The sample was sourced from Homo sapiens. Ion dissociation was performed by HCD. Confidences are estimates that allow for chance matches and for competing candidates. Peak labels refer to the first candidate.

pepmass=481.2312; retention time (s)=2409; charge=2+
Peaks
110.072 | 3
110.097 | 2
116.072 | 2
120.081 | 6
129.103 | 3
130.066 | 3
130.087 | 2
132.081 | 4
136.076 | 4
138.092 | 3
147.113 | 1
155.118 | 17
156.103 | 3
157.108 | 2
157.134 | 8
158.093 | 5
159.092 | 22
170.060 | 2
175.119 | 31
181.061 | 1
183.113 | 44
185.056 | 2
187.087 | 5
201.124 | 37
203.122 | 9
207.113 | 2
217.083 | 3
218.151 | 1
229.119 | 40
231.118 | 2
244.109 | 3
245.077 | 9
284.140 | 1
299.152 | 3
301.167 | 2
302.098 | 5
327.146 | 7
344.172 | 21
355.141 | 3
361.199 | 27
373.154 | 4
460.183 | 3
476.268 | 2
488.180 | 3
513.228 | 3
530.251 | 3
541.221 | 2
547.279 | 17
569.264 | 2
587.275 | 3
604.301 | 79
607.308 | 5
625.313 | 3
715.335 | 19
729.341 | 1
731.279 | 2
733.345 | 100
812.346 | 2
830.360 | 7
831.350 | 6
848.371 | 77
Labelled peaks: y1 +R at 175.119, y2 +W at 361.199, y3 +W at 547.279, y4 +G at 604.301, y5 +E at 733.345, y6 +D at 848.371, b2 +ID at 229.119, y1-H2O at 157.108, y1-NH3 at 158.093, y2-NH3 at 344.172, y3-NH3 at 530.251, y4-NH3 at 587.275, y5-H2O at 715.335, y6-H2O at 830.360, y6-NH3 at 831.350, a2 at 201.124, internal DE-CO at 217.083, internal GW at 244.109, internal DE at 245.077, internal DEG at 302.098, internal EGW-H2O at 355.141, internal EGW at 373.154, internal DEGW at 488.180, immonium W at 159.092
Suggested sequence: IDEGWWR
P(correct): 0.99
Close rivals: none found
Molecular formula: C45H60N12O12
Error: +2.6 ppm
Matched intensity: 76%
Bond coverage: 6 of 6
Source protein: Drebrin-like protein (DBNL, Q9UJU6)
Protein positions: 404-410
Protein's organism: Homo sapiens
Stretches of unproven order: none